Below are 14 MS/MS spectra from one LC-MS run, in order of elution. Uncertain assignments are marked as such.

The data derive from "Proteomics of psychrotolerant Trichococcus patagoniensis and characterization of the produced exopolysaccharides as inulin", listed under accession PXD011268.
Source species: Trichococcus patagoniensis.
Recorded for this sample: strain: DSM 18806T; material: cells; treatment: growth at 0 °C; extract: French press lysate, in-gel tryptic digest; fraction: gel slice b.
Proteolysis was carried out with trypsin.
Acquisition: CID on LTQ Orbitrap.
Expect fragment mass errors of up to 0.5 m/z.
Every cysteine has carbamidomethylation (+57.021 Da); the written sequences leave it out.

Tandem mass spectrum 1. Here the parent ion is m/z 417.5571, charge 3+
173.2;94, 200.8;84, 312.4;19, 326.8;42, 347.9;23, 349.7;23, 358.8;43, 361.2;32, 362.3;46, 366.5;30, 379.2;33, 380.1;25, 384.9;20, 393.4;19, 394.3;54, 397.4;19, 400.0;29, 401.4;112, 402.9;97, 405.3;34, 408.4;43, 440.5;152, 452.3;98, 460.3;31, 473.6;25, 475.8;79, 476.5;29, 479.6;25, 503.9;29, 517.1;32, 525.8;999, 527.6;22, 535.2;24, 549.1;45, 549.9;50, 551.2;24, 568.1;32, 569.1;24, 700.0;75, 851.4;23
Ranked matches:
1) SIAKDGGAVNYR	probable
Mods: none | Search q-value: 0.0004
Explained peaks:
452.3 y3 +NYR
551.2 y4 +V
851.4 y8
525.8 y10(2+) +AK
200.8 b2 +SI

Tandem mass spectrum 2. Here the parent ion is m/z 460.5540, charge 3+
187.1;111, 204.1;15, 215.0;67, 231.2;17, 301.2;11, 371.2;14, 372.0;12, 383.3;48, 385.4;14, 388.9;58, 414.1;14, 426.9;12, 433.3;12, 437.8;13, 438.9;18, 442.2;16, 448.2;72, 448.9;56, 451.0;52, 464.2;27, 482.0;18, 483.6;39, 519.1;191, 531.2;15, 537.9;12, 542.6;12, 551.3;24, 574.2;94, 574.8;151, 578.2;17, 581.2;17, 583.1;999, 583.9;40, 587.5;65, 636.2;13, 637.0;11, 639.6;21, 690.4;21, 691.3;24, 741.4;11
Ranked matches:
1) TLQAYM[Oxidation]M[Oxidation]AHPGK	secure
Mods: oxidation on M6 and oxidation on M7 | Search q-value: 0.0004
Explained peaks:
483.6 y8(2+)
519.1 y9(2+) +A
583.1 y10(2+) +Q
215.0 b2 +TL
187.1 a2 or y2-NH3

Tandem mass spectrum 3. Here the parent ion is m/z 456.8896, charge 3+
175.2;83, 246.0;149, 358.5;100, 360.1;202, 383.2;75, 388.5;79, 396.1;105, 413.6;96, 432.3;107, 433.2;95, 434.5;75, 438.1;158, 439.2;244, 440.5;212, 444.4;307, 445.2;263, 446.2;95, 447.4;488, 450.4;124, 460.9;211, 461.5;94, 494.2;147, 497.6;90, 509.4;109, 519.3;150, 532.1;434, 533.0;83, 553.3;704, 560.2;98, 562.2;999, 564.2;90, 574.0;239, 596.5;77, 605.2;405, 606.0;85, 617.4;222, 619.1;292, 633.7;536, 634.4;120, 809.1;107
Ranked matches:
1) MNPHTPMVTGQR	secure
Mods: none | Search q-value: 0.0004
Explained peaks:
175.2 y1 +R
360.1 y3 +GQ
460.9 y4 +T
560.2 y5 +V
562.2 y10(2+)
619.1 y11(2+) +N
246.0 b2 +MN
809.1 b7
396.1 b7-H2O(2+)

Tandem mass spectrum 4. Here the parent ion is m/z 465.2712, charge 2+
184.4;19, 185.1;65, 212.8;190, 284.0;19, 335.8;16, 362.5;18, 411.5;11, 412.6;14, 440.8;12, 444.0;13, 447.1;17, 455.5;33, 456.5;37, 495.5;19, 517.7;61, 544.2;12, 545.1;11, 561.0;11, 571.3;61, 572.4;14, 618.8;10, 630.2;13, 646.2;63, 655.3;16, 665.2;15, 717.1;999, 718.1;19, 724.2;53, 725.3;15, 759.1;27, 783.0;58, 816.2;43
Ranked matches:
1) IVAEEIQK	secure
Mods: none | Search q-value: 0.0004
Explained peaks:
646.2 y5
717.1 y6 +A
816.2 y7 +V
212.8 b2 +IV
185.1 a2
718.1 y6 isotope

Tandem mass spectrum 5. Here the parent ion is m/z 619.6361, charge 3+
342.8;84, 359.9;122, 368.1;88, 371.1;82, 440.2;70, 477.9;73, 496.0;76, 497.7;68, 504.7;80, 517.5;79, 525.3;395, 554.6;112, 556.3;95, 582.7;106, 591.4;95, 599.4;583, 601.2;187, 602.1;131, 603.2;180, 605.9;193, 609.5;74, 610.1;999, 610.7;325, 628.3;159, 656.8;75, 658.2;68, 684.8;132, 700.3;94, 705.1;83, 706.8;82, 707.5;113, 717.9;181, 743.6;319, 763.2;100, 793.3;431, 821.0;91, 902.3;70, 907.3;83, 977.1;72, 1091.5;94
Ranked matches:
1) GDVVSSTFDQQPANHVR	probable
Mods: none | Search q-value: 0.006
Explained peaks:
525.3 y4
656.8 y11(2+)
700.3 y12(2+) +S
743.6 y13(2+) +S
371.1 b4
582.7 b11(2+)
440.2 b5-H2O
628.3 b7-H2O
793.3 b8 or y14(2+)

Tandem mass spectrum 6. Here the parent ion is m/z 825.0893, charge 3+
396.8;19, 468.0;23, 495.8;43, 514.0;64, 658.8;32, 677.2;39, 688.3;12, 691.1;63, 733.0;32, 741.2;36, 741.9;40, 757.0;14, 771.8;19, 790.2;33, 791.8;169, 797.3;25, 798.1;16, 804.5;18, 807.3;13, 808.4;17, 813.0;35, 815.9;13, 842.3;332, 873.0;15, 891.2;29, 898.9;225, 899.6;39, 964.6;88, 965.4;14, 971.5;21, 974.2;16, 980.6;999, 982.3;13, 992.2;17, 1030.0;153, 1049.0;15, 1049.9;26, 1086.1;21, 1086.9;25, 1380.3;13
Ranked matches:
1) EGDLVYITTTPSTAM[Oxidation]ETTVAKTK	probable
Mods: oxidation on M15 | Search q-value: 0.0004
Explained peaks:
691.1 y13(2+)
741.2 y14(2+) +T
791.8 y15(2+) +T
842.3 y16(2+) +T
898.9 y17(2+) +I
980.6 y18(2+) +Y
1030.0 y19(2+) +V
1086.9 y20(2+) +L
514.0 b5
677.2 b6 +Y
790.2 b7 +I
891.2 b8 +T
964.6 b18(2+)
971.5 y18-H2O(2+)

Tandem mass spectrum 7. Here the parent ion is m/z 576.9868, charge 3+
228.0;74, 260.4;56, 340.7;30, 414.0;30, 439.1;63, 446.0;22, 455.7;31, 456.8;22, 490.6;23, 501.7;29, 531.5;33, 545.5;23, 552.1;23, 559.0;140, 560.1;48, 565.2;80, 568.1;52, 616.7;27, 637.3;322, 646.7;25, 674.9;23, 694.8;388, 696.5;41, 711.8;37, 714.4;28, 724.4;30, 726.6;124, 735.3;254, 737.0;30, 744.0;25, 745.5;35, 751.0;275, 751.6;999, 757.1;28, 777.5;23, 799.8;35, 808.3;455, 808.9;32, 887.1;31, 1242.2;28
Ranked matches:
1) INLDGSIEDVAVKDLK	probable
Mods: none | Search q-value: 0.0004
Explained peaks:
565.2 y10(2+)
637.3 y12(2+) +GS
694.8 y13(2+) +D
751.6 y14(2+) +L
808.3 y15(2+) +N
228.0 b2 +IN
735.3 b14(2+)
439.1 b4-NH3
726.6 b14-H2O(2+) or b14-NH3(2+)

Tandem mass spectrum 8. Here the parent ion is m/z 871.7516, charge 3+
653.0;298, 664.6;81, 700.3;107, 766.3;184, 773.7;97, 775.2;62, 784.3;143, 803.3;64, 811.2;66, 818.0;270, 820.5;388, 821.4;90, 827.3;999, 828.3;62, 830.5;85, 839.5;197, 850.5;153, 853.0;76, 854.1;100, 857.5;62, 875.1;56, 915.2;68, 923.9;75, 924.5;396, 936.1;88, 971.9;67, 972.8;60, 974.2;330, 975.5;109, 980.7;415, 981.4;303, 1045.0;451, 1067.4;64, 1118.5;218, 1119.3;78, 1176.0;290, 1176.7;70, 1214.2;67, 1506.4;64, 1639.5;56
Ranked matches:
1) M[Oxidation]KQVGSVEVPQEAFMAVLKM[Oxidation]DED	secure
Mods: oxidation on M1 and oxidation on M20 | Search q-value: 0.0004
Explained peaks:
653.0 y5
766.3 y6 +L
936.1 y8 +AV
1067.4 y9 +M
1214.2 y10 +F
1639.5 y14
820.5 y14(2+)
875.1 b8
974.2 b9 +V
664.6 b12(2+) +PQE
700.3 b13(2+) +A
773.7 b14(2+) +F
839.5 b15(2+) +M
924.5 b17(2+) +AV
980.7 b18(2+) +L
1045.0 b19(2+) +K
1118.5 b20(2+) +M[Oxidation]
1176.0 b21(2+) +D
784.3 b21(3+)
827.3 b22(3+) +E
811.2 y14-H2O(2+)
915.2 b17-H2O(2+)
971.9 b18-H2O(2+)

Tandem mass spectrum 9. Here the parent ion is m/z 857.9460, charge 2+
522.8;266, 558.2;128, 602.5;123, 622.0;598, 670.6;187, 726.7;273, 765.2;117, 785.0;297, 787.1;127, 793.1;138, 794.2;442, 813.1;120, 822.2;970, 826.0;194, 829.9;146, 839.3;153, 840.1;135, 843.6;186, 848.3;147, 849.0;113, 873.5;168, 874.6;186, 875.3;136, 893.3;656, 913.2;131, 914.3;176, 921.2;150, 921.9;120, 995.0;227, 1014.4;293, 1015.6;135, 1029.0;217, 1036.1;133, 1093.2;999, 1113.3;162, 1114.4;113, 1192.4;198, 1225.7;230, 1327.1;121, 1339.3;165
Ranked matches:
1) DFLM[Oxidation]VGDVGYLTAGIK	secure
Mods: oxidation on M4 | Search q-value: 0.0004
Explained peaks:
765.2 y7
822.2 y8 +G
921.2 y9 +V
1093.2 y11 +GD
1192.4 y12 +V
1339.3 y13 +M[Oxidation]
726.7 y14(2+) +L
522.8 b4
622.0 b5 +V
794.2 b7 +GD
893.3 b8 +V
1113.3 b10 +GY
849.0 precursor-H2O(2+)
1114.4 b10 isotope

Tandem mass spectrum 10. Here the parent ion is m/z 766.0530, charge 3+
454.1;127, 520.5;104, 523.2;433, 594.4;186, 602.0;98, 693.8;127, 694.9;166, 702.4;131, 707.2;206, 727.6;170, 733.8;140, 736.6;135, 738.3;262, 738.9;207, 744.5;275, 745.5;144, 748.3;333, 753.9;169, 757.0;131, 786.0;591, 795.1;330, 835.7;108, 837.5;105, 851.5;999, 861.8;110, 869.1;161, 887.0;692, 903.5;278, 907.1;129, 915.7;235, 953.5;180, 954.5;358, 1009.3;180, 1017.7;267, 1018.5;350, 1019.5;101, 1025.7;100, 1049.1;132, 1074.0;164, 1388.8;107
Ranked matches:
1) TAVTQSDLEESVETVIAGYQR	probable
Mods: none | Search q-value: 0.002
Explained peaks:
523.2 y4
594.4 y5 +A
707.2 y6 +I
795.1 b15(2+)
887.0 b17(2+) +IA
915.7 b18(2+) +G
1018.5 y9-H2O
953.5 y17-H2O(2+)
907.1 b18-H2O(2+)
1019.5 y9-H2O isotope

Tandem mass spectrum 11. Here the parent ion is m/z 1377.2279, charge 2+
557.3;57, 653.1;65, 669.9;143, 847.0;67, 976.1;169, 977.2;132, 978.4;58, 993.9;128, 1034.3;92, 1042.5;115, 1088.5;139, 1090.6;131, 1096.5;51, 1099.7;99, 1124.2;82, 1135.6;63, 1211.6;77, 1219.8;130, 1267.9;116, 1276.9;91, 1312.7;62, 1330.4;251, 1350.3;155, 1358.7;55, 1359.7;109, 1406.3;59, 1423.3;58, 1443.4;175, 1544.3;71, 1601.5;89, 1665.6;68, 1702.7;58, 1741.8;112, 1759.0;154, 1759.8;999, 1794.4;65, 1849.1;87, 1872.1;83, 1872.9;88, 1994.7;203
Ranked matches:
1) EANQINPNIGTGTIEIEAESVEILAK	secure
Mods: none | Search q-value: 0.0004
Explained peaks:
1088.5 y10
1330.4 y12 +EI
1443.4 y13 +I
1601.5 y15 +GT
1702.7 y16 +T
1759.8 y17 +G
993.9 y19(2+) +NI
1042.5 y20(2+) +P
1099.7 y21(2+) +N
1219.8 y23(2+) +QI
1276.9 y24(2+) +N
669.9 b6
1423.3 b14
1665.6 b16 +EI
1994.7 b19 +EAE
1741.8 y17-H2O
1090.6 y21-H2O(2+)
1267.9 y24-H2O(2+)
653.1 b6-NH3
976.1 b9-H2O
1034.3 b10-NH3
1406.3 b14-NH3
1124.2 a11

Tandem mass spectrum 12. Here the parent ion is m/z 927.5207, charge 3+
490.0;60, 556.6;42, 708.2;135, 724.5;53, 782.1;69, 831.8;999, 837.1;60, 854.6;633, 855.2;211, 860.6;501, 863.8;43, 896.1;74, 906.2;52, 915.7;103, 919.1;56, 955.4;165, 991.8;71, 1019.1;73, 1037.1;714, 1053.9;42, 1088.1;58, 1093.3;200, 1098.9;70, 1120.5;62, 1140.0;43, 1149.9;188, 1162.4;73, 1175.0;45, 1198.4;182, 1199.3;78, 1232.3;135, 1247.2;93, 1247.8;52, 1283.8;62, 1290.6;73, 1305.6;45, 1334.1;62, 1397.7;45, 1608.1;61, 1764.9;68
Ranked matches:
1) ISSPPLIYPSFYGIDISKSAELIAAK	probable
Mods: none | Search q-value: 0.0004
Explained peaks:
863.8 y16(2+)
955.4 y18(2+) +PS
1037.1 y19(2+) +Y
1093.3 y20(2+) +I
1149.9 y21(2+) +L
1198.4 y22(2+) +P
831.8 y23(3+) +P
1290.6 y24(2+) +S
1334.1 y25(2+) +S
854.6 y16-H2O(2+)
708.2 b7 or y14(2+)

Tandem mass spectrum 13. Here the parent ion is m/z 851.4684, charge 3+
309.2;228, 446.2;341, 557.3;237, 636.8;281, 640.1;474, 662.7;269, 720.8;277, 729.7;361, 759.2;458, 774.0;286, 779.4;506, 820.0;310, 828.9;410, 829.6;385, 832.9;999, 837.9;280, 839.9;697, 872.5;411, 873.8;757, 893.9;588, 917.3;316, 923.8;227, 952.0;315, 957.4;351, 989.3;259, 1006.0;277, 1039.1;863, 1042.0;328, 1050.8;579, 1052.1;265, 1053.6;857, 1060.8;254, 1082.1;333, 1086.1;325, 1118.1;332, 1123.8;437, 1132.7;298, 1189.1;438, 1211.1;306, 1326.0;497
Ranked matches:
1) AGEIVGIAGIDGNGQSELIQAITGLR	uncertain
Explained peaks:
446.2 y4
557.3 y10(2+)
957.4 y19(2+)
1042.0 y21(2+) +GI
1053.6 b12
720.8 b16(2+)

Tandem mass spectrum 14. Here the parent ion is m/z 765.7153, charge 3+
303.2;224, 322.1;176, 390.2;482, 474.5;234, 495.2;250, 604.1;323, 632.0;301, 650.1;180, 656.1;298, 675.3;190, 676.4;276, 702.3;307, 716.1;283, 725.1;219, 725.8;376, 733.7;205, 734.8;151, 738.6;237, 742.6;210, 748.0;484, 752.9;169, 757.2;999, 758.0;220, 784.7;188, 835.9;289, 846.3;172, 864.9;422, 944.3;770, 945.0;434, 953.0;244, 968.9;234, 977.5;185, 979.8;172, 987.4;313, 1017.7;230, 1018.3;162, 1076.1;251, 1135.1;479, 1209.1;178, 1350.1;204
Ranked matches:
1) VQIDTPEEYMGSVIETISQR	probable
Mods: none | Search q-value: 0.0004
Explained peaks:
303.2 y2 +QR
390.2 y3 +S
604.1 y5 +TI
846.3 y7 +IE
757.2 y13(2+)
632.0 b11(2+)
725.8 b13(2+) +SV
748.0 y13-H2O(2+)
968.9 y17-H2O(2+)
944.3 b17-H2O(2+)
716.1 b13-H2O(2+) or y6-NH3